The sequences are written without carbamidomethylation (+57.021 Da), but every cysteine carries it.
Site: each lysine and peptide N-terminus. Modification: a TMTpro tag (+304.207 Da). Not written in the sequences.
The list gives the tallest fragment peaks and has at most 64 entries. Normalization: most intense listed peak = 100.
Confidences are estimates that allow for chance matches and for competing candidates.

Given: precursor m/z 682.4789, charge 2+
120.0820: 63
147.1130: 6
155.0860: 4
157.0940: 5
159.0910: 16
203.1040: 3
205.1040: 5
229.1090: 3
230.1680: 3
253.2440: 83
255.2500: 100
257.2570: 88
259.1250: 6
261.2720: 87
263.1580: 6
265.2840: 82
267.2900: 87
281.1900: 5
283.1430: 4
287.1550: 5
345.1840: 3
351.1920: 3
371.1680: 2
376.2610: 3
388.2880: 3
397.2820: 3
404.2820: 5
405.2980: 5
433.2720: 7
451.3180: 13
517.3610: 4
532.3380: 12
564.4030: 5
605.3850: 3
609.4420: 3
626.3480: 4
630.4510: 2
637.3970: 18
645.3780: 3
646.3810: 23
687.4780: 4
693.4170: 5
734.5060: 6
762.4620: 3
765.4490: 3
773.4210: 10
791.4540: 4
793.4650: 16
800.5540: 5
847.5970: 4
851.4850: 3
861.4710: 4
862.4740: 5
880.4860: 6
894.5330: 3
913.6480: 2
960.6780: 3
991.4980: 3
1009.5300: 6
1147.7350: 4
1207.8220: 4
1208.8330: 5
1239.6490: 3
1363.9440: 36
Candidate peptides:
#1 VILGLLK - 0.70
Neutral mass: 1362.943 Da
Interpreted peaks: 451.3180 y(1); 564.4030 y(2); 734.5060 y(4); 847.5970 y(5); 960.6780 y(6); 404.2820 b(1); 517.3610 b(2); 630.4510 b(3); 687.4780 b(4); 800.5540 b(5); 913.6480 b(6); 1363.9440 parent

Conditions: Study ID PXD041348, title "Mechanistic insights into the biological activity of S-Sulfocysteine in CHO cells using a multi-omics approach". The sample was obtained from Cricetulus griseus. Experimental condition: run type: fraction series; strain: CHO-K1 GS; material: cells; extract: tryptic peptides, high pH reversed-phase fraction; fraction: fraction 4. The digestion used trypsin. The mass spectrometer was timsTOF Pro.